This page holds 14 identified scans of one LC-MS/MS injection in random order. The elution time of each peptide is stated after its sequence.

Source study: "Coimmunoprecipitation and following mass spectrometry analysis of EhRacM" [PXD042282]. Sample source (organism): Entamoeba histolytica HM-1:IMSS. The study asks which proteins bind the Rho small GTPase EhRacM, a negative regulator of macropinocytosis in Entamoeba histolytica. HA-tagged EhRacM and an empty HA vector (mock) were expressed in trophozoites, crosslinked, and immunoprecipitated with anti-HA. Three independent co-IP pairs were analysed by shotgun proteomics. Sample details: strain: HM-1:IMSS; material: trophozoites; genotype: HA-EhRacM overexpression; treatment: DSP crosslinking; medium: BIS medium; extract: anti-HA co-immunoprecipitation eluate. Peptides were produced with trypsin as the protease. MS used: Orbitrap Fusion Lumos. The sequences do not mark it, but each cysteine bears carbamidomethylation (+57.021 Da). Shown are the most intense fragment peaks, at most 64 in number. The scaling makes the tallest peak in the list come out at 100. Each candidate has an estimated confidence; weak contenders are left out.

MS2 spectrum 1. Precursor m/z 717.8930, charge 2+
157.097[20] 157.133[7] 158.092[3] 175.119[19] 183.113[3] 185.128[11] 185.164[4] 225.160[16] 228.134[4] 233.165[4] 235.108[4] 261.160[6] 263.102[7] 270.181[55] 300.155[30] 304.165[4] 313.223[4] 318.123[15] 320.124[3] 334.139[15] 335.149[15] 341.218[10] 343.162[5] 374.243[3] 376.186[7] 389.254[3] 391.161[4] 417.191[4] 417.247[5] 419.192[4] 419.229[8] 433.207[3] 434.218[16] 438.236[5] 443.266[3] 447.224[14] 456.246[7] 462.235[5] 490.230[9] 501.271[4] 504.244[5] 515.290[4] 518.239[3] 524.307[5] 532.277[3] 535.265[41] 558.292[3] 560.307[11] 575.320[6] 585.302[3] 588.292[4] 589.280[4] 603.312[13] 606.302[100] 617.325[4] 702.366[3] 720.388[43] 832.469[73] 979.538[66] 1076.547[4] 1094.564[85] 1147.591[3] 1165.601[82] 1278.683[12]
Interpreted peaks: 606.30 y5+; 1094.56 y9+; 1165.60 y10+; 832.47 y7+; 979.54 y8+; 270.18 b3+; 535.27 y4+; 300.16 internal-IAD; 157.10 b2+; 175.12 y1+; 434.22 y3+; 335.15 y2+; 334.14 internal-ADF; 318.12 y2-NH3+; 447.22 internal-IADF; 603.31 b6+; 1278.68 y11+; 185.13 internal-IA; 341.22 b4+; 157.13 internal-IA-CO; 376.19 internal-DFL; 263.10 internal-DF; 456.25 b5+; 575.32 a6+; 261.16 internal-FL; 438.24 b5-H2O+; 417.19 y3-NH3+; 588.29 y5-H2O+; 313.22 a4+; 1076.55 y9-H2O+; 235.11 internal-DF-CO; 589.28 y5-NH3+; 233.17 internal-FL-CO; 374.24 internal-FLI; 158.09 y1-NH3+; 585.30 b6-H2O+; 702.37 y6-NH3+; 1147.59 y10-H2O+; 518.24 y4-NH3+
Call: GVIADFLIATVCR
Confidence: 0.99
Eluted at 87.2 min

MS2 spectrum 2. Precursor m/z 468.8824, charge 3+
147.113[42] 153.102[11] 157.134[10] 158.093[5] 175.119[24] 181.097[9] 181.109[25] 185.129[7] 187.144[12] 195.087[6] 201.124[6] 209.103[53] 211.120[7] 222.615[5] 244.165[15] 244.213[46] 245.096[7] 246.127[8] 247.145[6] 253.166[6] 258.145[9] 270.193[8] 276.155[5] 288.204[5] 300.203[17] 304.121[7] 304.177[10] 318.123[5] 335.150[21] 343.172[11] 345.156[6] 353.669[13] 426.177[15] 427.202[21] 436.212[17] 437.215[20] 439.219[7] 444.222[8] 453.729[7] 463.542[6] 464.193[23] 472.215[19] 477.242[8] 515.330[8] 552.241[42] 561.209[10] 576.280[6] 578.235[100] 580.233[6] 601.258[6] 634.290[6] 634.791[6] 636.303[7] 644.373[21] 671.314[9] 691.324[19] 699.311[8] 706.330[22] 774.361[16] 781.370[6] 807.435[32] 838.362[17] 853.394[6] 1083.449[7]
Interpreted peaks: 578.24 y4+; 209.10 b2+; 552.24 b5+; 181.11 a2+; 175.12 y1+; 464.19 y3+; 706.33 y5+; 335.15 y2+; 427.20 y6++; 437.22 b4+; 353.67 y5++; 304.18 b3-H2O+; 157.13 internal-AL-CO; 561.21 y4-NH3+; 671.31 a6+; 699.31 b6+; 185.13 internal-AL; 1083.45 y8+; 634.79 y10++ iso1; 853.39 y6+; 634.29 y10++; 345.16 y5-NH3++; 158.09 y1-NH3+; 318.12 y2-NH3+
Call: HALDDFKNECR
Confidence: 0.99
Eluted at 33.0 min

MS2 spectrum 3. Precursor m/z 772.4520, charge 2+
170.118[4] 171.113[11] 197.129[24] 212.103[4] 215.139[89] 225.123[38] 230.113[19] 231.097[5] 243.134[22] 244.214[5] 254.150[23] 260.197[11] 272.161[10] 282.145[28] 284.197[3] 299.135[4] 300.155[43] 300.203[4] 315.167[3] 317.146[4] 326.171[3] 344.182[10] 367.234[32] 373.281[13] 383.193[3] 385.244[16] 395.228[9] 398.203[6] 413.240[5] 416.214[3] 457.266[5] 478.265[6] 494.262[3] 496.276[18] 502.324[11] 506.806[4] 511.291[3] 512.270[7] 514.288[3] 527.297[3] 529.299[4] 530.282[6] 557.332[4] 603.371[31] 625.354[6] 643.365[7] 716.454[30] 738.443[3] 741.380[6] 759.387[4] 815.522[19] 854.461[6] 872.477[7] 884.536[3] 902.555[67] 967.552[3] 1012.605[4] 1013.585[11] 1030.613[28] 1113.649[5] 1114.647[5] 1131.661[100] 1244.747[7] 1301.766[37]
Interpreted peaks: 1131.66 y10+; 215.14 a2+; 902.56 y8+; 300.16 b3+; 225.12 b2-H2O+; 1301.77 y12+; 603.37 y5+; 716.45 y6+; 1030.61 y9+; 282.15 b3-H2O+; 243.13 b2+; 815.52 y7+; 230.11 internal-TQ; 496.28 b5-H2O+; 385.24 a4+; 373.28 y3+; 1013.59 y9-NH3+; 171.11 internal-IG; 502.32 y4+; 260.20 y2+; 272.16 a3+; 344.18 internal-ITE; 395.23 b4-H2O+; 1244.75 y11+; 457.27 internal-ITEL; 1114.65 y10-H2O+ iso1; 1113.65 y10-H2O+; 231.10 internal-TE; 413.24 b4+; 317.15 internal-TQS; 506.81 y9-H2O++; 1012.61 y9-H2O+; 299.14 internal-TQS-H2O; 557.33 y10-H2O++; 212.10 internal-TQ-H2O; 315.17 internal-QSV; 416.21 internal-TQSV; 514.29 b5+; 284.20 internal-IGI; 326.17 internal-ITE-H2O
Call: EIGITQSVITELLK
Confidence: 0.99
Eluted at 86.3 min

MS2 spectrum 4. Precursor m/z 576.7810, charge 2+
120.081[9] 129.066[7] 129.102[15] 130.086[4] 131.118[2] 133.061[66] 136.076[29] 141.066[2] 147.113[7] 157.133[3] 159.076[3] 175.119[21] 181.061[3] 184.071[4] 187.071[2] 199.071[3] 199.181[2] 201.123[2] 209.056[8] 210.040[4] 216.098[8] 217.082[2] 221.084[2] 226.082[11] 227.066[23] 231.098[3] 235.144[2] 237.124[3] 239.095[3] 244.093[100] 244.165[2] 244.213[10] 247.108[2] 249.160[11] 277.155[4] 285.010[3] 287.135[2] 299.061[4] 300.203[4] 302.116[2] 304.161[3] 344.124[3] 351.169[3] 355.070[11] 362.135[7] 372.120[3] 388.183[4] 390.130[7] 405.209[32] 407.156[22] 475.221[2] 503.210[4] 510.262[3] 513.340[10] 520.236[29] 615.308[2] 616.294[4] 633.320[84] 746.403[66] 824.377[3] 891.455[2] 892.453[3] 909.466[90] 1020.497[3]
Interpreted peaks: 244.09 b2+; 909.47 y7+; 633.32 b5+; 746.40 y6+; 405.21 y3+; 136.08 immonium Y; 520.24 b4+; 227.07 b2-NH3+; 407.16 b3+; 175.12 y1+; 249.16 internal-YI-CO; 226.08 b2-H2O+; 216.10 a2+; 390.13 b3-NH3+; 277.16 internal-YI; 503.21 b4-NH3+; 616.29 b5-NH3+; 388.18 y3-NH3+; 199.07 internal-DT-H2O; 304.16 y2+; 1020.50 y8-NH3+; 231.10 internal-TE; 510.26 y8-H2O++; 287.14 y2-NH3+; 615.31 b5-H2O+; 217.08 internal-DT; 891.46 y7-H2O+
Call: DQYILDTER
Confidence: 0.99
Eluted at 48.3 min

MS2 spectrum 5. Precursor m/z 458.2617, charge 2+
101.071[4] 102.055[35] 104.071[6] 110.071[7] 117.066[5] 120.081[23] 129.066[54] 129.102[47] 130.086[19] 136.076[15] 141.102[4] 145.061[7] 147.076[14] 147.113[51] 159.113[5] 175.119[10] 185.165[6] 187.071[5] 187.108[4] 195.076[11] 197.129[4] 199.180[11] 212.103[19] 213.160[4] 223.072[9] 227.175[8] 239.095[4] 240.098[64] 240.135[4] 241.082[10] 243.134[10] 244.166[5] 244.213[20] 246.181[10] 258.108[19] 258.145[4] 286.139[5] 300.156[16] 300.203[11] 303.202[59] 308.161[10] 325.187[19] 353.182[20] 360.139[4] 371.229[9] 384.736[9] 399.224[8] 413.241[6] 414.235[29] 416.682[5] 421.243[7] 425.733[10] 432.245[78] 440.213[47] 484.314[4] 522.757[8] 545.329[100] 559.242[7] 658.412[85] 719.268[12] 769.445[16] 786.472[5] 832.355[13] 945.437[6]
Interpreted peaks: 545.33 y5+; 658.41 y6+; 432.25 y4+; 240.10 b2-H2O+; 303.20 y3+; 147.11 y1+; 129.10 y1-H2O+; 102.06 a1+; 414.24 y4-H2O+; 353.18 b3-H2O+; 130.09 y1-NH3+; 258.11 b2+; 300.16 internal-IEG; 769.45 y7-NH3+; 199.18 internal-II-CO; 241.08 b2-NH3+; 243.13 internal-IE; 246.18 y2+; 384.74 y7-H2O++; 227.18 internal-II; 399.22 internal-IEGV; 413.24 internal-IIEG; 187.07 internal-EG; 286.14 internal-EGV; 786.47 y7+; 101.07 immonium Q
Call: EQIIEGVK
Confidence: 0.99
Eluted at 39.3 min

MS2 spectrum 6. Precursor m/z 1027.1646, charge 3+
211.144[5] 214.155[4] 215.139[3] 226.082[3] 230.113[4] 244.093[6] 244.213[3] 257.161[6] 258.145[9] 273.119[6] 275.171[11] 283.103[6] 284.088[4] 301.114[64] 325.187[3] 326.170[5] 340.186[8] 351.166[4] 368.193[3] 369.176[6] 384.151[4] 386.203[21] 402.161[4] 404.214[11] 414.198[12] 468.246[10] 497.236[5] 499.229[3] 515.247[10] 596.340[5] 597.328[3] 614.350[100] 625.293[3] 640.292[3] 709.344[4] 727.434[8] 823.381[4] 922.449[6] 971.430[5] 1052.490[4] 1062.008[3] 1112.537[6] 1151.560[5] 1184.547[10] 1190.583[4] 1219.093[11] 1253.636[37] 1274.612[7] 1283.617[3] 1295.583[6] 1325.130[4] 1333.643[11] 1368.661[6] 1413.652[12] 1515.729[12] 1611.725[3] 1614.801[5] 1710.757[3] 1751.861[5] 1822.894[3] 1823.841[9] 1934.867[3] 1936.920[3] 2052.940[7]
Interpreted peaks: 614.35 y5+; 301.11 b3+; 1253.64 y11+; 386.20 y3-H2O+; 414.20 b4+; 1515.73 y13+; 1219.09 y22++; 1333.64 y24++; 275.17 y2+; 404.21 y3+; 468.25 internal-PIEQ; 515.25 b5+; 258.15 y2-NH3+; 727.43 y6+; 340.19 internal-EIP; 1274.61 y23-NH3++; 2052.94 b19+; 283.10 b3-H2O+; 1112.54 y19++; 1368.66 y12+; 244.09 internal-DQ; 273.12 a3+; 257.16 y2-H2O+; 497.24 b5-H2O+; 1614.80 y14+; 1751.86 y15+; 596.34 y5-H2O+; 211.14 internal-IP; 284.09 b3-NH3+; 230.11 internal-TQ; 1325.13 y24-NH3++; 1190.58 y21++; 597.33 y5-NH3+; 215.14 internal-IT; 625.29 b6-H2O+; 1822.89 y16+; 1062.01 y18++; 640.29 internal-PEGNEI; 499.23 internal-HVFD
Call: GDQITQGGVTWNAHVFDPEGNEIPIEQK
Confidence: 0.99
Eluted at 70.8 min

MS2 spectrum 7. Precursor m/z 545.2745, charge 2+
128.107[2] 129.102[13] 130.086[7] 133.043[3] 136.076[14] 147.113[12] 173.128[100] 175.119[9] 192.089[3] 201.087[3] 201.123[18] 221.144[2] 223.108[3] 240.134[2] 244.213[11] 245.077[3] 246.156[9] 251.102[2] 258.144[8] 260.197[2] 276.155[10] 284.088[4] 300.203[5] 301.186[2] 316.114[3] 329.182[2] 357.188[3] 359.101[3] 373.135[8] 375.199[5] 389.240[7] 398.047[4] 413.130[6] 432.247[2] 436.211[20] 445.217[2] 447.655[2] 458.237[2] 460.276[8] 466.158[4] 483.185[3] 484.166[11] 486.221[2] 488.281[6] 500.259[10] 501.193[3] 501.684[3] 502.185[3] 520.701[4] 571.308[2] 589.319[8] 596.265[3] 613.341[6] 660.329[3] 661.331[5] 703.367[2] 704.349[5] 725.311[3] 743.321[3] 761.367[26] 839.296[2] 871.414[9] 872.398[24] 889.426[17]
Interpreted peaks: 173.13 a2+; 761.37 y7+; 872.40 y8-NH3+; 436.21 y8-H2O++; 201.12 b2+; 889.43 y8+; 129.10 y1-H2O+; 147.11 y1+; 276.16 y2+; 871.41 y8-H2O+; 460.28 y4+; 258.14 y2-H2O+; 373.14 internal-GDEA; 589.32 y5+; 130.09 y1-NH3+; 389.24 y3+; 704.35 y6+; 316.11 internal-DEA; 245.08 internal-DE; 201.09 internal-EA; 445.22 y8++; 571.31 y5-H2O+; 329.18 b3+; 301.19 a3+
Call: SIQGDEAIEK
Confidence: 0.99
Eluted at 31.9 min

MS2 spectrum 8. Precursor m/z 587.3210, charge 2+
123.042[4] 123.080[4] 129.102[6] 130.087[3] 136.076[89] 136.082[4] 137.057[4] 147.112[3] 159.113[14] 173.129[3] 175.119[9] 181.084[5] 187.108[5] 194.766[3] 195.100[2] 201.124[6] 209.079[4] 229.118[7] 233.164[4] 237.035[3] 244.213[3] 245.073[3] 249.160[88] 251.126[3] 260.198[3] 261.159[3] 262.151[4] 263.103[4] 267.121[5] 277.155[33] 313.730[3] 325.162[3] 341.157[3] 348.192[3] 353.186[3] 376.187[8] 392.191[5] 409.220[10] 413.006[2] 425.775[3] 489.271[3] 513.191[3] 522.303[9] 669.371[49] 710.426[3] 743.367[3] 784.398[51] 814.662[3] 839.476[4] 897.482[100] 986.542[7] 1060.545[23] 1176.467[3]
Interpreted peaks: 897.48 y7+; 136.08 immonium Y; 249.16 a2+; 784.40 y6+; 669.37 y5+; 277.16 b2+; 1060.55 y8+; 409.22 y3+; 175.12 y1+; 522.30 y4+; 376.19 internal-LDF; 229.12 internal-LD; 201.12 internal-LD-CO; 392.19 y3-NH3+; 263.10 internal-DF; 233.16 internal-FL-CO; 262.15 y2+; 261.16 internal-FL; 489.27 internal-LDFL; 348.19 internal-LFS
Call: LYLDFLFSR
Confidence: 0.99
Eluted at 86.8 min

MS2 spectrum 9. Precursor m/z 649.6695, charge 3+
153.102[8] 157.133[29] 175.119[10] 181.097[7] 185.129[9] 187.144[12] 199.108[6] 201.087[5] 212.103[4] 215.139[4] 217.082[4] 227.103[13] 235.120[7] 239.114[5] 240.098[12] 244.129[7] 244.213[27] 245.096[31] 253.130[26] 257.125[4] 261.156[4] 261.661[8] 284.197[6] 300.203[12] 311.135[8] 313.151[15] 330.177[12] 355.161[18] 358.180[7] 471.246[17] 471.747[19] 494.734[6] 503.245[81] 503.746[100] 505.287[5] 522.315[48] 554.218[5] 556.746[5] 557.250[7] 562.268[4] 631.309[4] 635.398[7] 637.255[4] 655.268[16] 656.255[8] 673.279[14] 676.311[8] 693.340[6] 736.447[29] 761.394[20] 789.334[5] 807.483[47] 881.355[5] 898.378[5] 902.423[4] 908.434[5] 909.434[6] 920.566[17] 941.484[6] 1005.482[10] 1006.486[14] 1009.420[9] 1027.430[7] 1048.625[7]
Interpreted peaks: 522.32 y4+; 807.48 y7+; 736.45 y6+; 355.16 internal-PEQ; 920.57 y8+; 655.27 b6-H2O+; 673.28 b6+; 240.10 b2-NH3+; 175.12 y1+; 1009.42 b9-H2O+; 311.14 b3-NH3+; 656.26 b6-NH3+; 261.66 y4++; 635.40 y5+; 1027.43 b9+; 1048.63 y9+; 239.11 b2-H2O+; 881.36 b8-H2O+; 554.22 b5-H2O+; 505.29 y4-NH3+; 257.13 b2+
Call: QQAEDTPEQIATIPHLR
Confidence: 0.99
Eluted at 58.1 min

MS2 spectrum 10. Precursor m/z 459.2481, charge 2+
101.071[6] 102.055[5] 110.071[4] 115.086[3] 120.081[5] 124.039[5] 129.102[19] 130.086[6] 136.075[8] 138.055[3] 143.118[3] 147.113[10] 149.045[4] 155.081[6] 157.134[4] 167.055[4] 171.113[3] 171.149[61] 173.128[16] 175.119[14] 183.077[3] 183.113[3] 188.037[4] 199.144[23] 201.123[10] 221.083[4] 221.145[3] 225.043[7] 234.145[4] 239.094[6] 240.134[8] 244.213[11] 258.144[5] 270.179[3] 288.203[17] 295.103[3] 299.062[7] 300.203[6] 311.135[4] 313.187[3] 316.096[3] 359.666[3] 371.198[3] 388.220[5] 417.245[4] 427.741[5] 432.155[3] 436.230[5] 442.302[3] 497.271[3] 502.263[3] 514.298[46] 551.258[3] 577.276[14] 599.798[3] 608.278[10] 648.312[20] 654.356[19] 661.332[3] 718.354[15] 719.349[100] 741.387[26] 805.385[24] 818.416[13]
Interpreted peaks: 719.35 y6+; 171.15 a2+; 199.14 b2+; 648.31 y5+; 288.20 y2+; 577.28 y4+; 175.12 y1+; 818.42 y7+; 102.06 immonium E; 417.25 y3+; 143.12 internal-VA-CO; 171.11 internal-VA; 270.18 b3+; 432.16 internal-AACE
Call: VVAACELR
Confidence: 0.99
Likely also present: LSGM[+15.9949]PELR [z=2] - 201.12 b2+; 258.14 b3+; 514.30 y4+; 661.33 y5+; 718.35 y6+; 805.39 y7+
Eluted at 34.4 min

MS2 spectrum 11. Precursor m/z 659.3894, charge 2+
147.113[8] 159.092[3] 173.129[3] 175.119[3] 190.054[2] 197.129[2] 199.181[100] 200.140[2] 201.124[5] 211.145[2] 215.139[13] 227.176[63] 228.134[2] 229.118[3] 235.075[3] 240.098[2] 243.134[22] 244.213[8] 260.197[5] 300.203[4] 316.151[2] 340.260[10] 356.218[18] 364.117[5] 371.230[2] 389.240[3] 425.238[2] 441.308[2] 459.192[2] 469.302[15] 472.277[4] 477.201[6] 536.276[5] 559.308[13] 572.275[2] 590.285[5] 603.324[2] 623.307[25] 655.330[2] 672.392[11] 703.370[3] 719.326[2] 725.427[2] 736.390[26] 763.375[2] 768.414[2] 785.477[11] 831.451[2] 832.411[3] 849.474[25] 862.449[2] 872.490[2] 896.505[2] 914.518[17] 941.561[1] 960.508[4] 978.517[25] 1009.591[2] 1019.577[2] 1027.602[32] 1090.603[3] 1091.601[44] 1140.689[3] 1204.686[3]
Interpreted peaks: 199.18 a2+; 227.18 b2+; 1091.60 y9+; 1027.60 y9-CH4SO+; 736.39 y6+; 849.47 y7+; 978.52 y8+; 623.31 y5+; 243.13 internal-LE; 356.22 internal-ILE; 914.52 y8-CH4SO+; 469.30 b4+; 215.14 internal-LE-CO; 559.31 y5-CH4SO+; 785.48 y7-CH4SO+; 672.39 y6-CH4SO+; 340.26 b3+; 147.11 y1+; 477.20 internal-ISM[+15.9949]E; 536.28 y4+; 260.20 y2+; 201.12 internal-IS; 364.12 internal-SM[+15.9949]E; 960.51 y8-H2O+; 472.28 y4-CH4SO+; 173.13 internal-IS-CO; 1204.69 y10+; 389.24 y3+; 1140.69 y10-CH4SO+; 235.08 internal-SM[+15.9949]; 441.31 a4+; 425.24 y7++; 371.23 y3-H2O+
Call: IILEIISM[+15.9949]ELK
Confidence: 0.99
Eluted at 82.1 min

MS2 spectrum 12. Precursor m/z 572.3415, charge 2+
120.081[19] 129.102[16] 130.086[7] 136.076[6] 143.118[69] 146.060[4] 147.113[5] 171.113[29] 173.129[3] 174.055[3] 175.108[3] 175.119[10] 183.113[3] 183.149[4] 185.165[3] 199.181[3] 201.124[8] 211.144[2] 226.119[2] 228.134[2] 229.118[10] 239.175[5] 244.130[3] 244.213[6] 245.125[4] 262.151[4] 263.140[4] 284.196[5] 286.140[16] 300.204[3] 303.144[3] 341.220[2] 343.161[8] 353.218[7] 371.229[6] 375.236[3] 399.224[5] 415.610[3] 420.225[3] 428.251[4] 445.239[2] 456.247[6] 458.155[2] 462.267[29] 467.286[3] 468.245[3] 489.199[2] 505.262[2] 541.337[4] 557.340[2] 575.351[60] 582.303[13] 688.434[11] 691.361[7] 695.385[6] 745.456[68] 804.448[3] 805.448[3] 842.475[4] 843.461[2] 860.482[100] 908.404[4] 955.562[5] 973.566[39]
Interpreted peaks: 860.48 y8+; 143.12 a2+; 745.46 y7+; 575.35 y5+; 973.57 y9+; 462.27 y4+; 171.11 b2+; 286.14 internal-IDG; 688.43 y6+; 175.12 y1+; 229.12 internal-ID; 201.12 internal-IS; 371.23 a4+; 456.25 b5+; 399.22 b4+; 955.56 y9-H2O+; 284.20 b3+; 245.13 y2-NH3+; 428.25 a5+; 262.15 y2+; 842.48 y8-H2O+; 375.24 y3+; 173.13 internal-IS-CO; 183.11 internal-IS-H2O; 557.34 y5-H2O+; 445.24 y4-NH3+; 843.46 y8-NH3+
Call: GIIDGIISLSR
Confidence: 0.99
Eluted at 78.9 min

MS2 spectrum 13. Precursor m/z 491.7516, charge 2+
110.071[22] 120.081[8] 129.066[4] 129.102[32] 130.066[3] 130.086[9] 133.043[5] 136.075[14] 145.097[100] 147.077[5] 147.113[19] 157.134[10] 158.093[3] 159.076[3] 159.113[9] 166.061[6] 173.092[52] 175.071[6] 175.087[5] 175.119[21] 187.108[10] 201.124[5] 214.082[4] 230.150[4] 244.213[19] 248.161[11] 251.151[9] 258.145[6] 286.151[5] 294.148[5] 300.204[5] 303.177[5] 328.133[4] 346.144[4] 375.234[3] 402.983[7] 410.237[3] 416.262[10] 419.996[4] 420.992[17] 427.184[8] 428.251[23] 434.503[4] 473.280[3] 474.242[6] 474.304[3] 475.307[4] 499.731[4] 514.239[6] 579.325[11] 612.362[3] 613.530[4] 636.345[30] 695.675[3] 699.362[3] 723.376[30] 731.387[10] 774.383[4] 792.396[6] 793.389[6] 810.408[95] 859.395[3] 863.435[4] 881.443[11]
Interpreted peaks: 145.10 a2+; 810.41 y7+; 173.09 b2+; 723.38 y6+; 636.35 y5+; 175.12 y1+; 136.08 immonium Y; 579.33 y4+; 881.44 y8+; 416.26 y3+; 792.40 y7-H2O+; 175.07 internal-SS; 793.39 y7-NH3+; 147.08 internal-SS-CO; 303.18 y2+; 286.15 y2-NH3+; 863.44 y8-H2O+; 158.09 y1-NH3+; 159.08 internal-AS
Call: TASSGYLQR
Confidence: 0.99
Eluted at 30.3 min

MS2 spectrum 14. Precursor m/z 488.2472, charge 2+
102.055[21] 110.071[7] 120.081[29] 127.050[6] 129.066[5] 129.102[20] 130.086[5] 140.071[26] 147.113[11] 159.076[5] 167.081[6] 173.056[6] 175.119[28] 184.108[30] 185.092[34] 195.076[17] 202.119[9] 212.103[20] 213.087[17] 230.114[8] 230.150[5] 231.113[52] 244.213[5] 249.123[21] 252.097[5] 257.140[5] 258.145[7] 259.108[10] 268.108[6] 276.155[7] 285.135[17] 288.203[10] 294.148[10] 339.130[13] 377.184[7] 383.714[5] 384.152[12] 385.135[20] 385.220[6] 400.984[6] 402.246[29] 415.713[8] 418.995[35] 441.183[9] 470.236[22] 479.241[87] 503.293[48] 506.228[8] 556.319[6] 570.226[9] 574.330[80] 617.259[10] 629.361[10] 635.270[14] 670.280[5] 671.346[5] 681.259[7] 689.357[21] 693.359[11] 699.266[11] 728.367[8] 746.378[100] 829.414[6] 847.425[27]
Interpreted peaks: 746.38 y7+; 479.24 precursor-H2O++; 574.33 y5+; 503.29 y4+; 402.25 y3+; 175.12 y1+; 847.43 y8+; 689.36 y6+; 212.10 b2-H2O+; 385.14 b4-NH3+; 213.09 b2-NH3+; 384.15 b4-H2O+; 288.20 y2+; 202.12 a2+; 230.11 b2+; 728.37 y7-H2O+; 556.32 y5-H2O+; 173.06 internal-GD; 829.41 y8-H2O+; 385.22 y3-NH3+; 159.08 internal-TG; 671.35 y6-H2O+; 670.28 b7-H2O+
Call: QTGDATNLR
Confidence: 0.99
Eluted at 22.2 min